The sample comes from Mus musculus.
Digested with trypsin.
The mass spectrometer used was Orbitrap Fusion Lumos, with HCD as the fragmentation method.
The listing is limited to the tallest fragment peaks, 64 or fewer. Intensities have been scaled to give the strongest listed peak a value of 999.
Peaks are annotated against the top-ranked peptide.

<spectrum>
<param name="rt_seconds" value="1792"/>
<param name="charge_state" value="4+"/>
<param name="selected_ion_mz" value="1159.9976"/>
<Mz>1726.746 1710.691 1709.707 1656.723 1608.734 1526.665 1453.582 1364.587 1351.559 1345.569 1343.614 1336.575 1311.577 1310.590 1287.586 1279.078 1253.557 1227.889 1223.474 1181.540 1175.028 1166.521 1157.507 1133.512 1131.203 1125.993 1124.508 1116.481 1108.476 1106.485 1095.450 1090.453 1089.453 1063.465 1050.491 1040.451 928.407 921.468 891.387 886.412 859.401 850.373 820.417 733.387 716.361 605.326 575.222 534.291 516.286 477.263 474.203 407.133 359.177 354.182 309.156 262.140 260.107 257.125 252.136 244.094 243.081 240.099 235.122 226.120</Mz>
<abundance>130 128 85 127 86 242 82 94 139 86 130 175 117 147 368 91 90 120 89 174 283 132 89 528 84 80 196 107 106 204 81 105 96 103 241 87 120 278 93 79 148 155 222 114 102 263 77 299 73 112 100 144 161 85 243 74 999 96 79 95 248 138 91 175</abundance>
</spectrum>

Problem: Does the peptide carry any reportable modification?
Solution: Yes, the peptide bears phosphorylation on T19.

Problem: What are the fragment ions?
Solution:
* 226.120 = internal QP
* 243.081 = b2-NH3
* 244.094 = internal DQ
* 257.125 = internal QQ
* 260.107 = b2
* 262.140 = y2
* 359.177 = b3
* 407.133 = internal PQT[Phospho]
* 474.203 = b4
* 477.263 = y4
* 534.291 = y5
* 575.222 = internal PQT[Phospho]PA
* 605.326 = y6
* 716.361 = y7-NH3
* 733.387 = y7
* 820.417 = y8
* 891.387 = y24(3+)
* 921.468 = y9
* 1040.451 = y19-H2O(2+)
* 1124.508 = y21-H2O(2+)
* 1133.512 = y21(2+)
* 1175.028 = y22-H3PO4(2+)
* 1181.540 = y11
* 1287.586 = y24-H3PO4(2+)
* 1310.590 = y12
* 1336.575 = y24(2+)
* 1453.582 = b12
* 1526.665 = y14
* 1709.707 = b14
* 1726.746 = y16

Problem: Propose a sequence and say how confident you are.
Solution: MQVDQEEPHTEEQQQQPQT[Phospho]PAENKAESEEMETSQAGSKDK
Match confidence: 98%
Other candidates: none in contention

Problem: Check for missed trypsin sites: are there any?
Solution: missed=2; after K24 and K38.

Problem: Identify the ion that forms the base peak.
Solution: Identity of m/z 260.107: b2 - the first 2 residues (MQ), charge 1+.